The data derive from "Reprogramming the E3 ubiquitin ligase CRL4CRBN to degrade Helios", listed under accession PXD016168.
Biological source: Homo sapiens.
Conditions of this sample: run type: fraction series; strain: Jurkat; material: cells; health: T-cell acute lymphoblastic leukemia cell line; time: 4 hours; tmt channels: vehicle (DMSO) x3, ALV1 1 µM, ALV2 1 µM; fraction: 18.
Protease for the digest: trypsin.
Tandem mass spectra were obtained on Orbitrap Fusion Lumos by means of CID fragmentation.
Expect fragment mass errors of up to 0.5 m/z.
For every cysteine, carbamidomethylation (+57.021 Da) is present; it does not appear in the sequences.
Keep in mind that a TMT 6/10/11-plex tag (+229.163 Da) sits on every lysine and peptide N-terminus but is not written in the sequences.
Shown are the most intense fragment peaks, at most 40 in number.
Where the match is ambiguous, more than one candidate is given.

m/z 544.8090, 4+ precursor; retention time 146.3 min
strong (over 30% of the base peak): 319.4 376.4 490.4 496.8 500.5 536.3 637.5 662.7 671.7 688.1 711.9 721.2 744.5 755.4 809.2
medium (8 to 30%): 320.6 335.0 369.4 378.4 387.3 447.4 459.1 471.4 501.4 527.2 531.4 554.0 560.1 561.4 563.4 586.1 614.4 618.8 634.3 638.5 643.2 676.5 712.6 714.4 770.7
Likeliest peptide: MLGHSADETIGVVHLVLR
Confidence in the match: secure, 99%
Modifications: only the fixed ones | Chemical formula: C93[13C]4H163N26[15N]O27S | Calculated mass: 2175.2037 Da | Error: +1.5 ppm | Matched intensity: 44% | Bond coverage: 11 of 17 | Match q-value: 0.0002 | Protein: E3 ubiquitin-protein ligase RNF213 (RNF213, Q63HN8) | Residues: 4630-4647 | Protein's organism: Homo sapiens
What each peak is: 319.4: y5++ | 335.0: b4++ | 378.4: b5++ | 387.3: y3+ | 471.4: b7++ | 500.5: y4+ | 501.4: y4+ 13C | 531.4: b3+ | 554.0: y10++ | 618.8: y11++ | 637.5: y5+ | 638.5: y5+ 13C | 643.2: b10++ | 671.7: b11++ | 711.9: y13++ or b12-H2O++ | 721.2: b12++ | 755.4: b5+ or y14++ | 770.7: b13++